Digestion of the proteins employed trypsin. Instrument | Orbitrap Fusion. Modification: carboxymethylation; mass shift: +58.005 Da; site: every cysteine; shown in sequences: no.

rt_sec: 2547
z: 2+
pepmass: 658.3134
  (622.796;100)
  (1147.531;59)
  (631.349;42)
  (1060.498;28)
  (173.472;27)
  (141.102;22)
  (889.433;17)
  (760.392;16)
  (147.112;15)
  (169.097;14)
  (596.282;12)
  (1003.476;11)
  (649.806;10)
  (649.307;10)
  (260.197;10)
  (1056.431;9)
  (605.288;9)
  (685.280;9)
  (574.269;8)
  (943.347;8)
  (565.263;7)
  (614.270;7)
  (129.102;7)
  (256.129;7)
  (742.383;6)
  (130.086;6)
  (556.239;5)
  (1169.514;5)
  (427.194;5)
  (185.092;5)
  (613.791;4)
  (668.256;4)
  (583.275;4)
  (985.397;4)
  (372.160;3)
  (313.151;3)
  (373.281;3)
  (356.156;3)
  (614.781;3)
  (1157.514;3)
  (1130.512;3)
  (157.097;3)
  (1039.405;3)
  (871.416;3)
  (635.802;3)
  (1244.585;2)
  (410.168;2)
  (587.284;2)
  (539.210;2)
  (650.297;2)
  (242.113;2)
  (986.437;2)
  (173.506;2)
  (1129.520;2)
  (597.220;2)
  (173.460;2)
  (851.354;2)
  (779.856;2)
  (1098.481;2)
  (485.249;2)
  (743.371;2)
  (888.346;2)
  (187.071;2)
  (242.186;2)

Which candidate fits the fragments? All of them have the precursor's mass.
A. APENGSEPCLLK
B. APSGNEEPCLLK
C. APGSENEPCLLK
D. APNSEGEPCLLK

B; APSGNEEPCLLK.

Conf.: high
Peak labels: y1-H2O+ = 129.10 | y1-NH3+ = 130.09 | a2+ = 141.10 | y1+ = 147.11 | int PS-CO = 157.10 | b2+ = 169.10 | int PS = 185.09 | int PSG = 242.11 | y2-H2O+ = 242.19 | b3+ = 256.13 | y2+ = 260.20 | b4+ = 313.15 | int PSGN = 356.16 | int PCL = 372.16 | y3+ = 373.28 | b5-NH3+ = 410.17 | b5+ = 427.19 | b6-NH3+ = 539.21 | b6+ = 556.24 | y10-H2O++ = 565.26 | y10++ = 574.27 | y11-H2O++ = 613.79 | y11++ = 622.80 | y5+ = 631.35 | prec-H2O++ = 649.31 | prec-NH3++ = 649.81 | b7-NH3+ = 668.26 | b7+ = 685.28 | y6-H2O+ = 742.38 | y6-NH3+ = 743.37 | y6+ = 760.39 | y7-H2O+ = 871.42 | y7+ = 889.43 | b9+ = 943.35 | y8+ = 1003.48 | b10-NH3+ = 1039.41 | b10+ = 1056.43 | y9+ = 1060.50 | y10-H2O+ = 1129.52 | y10-NH3+ = 1130.51 | y10+ = 1147.53 | b11+ = 1169.51 | y11+ = 1244.59